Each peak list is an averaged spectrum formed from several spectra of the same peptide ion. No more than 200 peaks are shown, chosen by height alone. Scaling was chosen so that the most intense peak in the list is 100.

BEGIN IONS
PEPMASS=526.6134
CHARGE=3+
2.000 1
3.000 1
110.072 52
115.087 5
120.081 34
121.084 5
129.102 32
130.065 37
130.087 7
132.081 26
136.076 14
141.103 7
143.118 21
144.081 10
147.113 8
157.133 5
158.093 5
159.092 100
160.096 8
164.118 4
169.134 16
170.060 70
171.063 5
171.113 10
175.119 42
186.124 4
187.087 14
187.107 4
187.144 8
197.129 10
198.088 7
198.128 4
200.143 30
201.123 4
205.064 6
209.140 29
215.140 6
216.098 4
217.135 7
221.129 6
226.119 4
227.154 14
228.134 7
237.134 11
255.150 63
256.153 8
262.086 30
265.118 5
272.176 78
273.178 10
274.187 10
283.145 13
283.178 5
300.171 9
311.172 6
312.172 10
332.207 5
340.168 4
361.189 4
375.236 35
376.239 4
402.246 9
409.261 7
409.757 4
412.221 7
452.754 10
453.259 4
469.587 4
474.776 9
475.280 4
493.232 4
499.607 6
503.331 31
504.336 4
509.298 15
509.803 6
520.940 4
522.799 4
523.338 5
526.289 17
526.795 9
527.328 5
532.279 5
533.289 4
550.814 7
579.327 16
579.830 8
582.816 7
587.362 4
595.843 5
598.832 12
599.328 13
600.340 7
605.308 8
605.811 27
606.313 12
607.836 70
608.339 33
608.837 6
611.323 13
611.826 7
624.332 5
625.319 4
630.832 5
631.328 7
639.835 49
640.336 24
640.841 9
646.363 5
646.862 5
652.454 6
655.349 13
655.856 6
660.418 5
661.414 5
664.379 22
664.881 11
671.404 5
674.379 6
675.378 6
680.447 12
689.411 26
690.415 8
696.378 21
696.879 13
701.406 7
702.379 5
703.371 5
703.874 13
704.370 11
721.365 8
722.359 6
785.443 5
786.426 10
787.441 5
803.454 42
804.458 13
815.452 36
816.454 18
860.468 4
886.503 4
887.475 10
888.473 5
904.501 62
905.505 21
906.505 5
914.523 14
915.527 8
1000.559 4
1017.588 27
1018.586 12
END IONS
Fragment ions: 175.12 (y1 +R), 274.19 (y2 +V), 375.24 (y3 +T), 503.33 (y4 +K), 689.41 (y5 +W), 803.45 (y6 +N), 904.50 (y7 +T), 452.75 (y7++), 1017.59 (y8 +L), 509.30 (y8++), 582.82 (y9++ +M[Oxidation]), 611.32 (y10++ +G), 639.84 (y11++ +G), 696.38 (y12++ +L), 300.17 (b2 +WL), 158.09 (y1-NH3), 671.40 (y5-H2O), 785.44 (y6-H2O), 786.43 (y6-NH3), 887.48 (y7-NH3), 1000.56 (y8-NH3), 550.81 (y9-CH4SO++), 579.33 (y10-CH4SO++), 607.84 (y11-CH4SO++), 630.83 (y11-H2O++), 631.33 (y11-NH3++), 664.38 (y12-CH4SO++), 272.18 (a2), 520.94 (precursor-NH3+++), 228.13 (int LGG), 262.09 (int GGM[Oxidation]), 159.09 (Imm-W), 160.10 (Imm-W M+1), 273.18 (a2 M+1), 376.24 (y3 M+1), 453.26 (y7++ M+1), 504.34 (y4 M+1), 509.80 (y8++ M+1), 579.83 (y10-CH4SO++ M+1), 608.34 (y11-CH4SO++ M+1), 608.84 (y11-CH4SO++ M+2), 611.83 (y10++ M+1), 640.34 (y11++ M+1), 640.84 (y11++ M+2), 664.88 (y12-CH4SO++ M+1), 690.42 (y5 M+1), 696.88 (y12++ M+1), 787.44 (y6-NH3 M+1), 804.46 (y6 M+1), 888.47 (y7-NH3 M+1), 905.51 (y7 M+1), 906.51 (y7 M+2), 1018.59 (y8 M+1)
Candidates, best first:
#1 WLGGM[Oxidation]LTNWKTVR (99%)
Formula: C72H112N20O18S | Backbone bonds with an ion: 12 of 12

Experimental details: Sampled organism(s): Escherichia coli. Fragmentation type: HCD.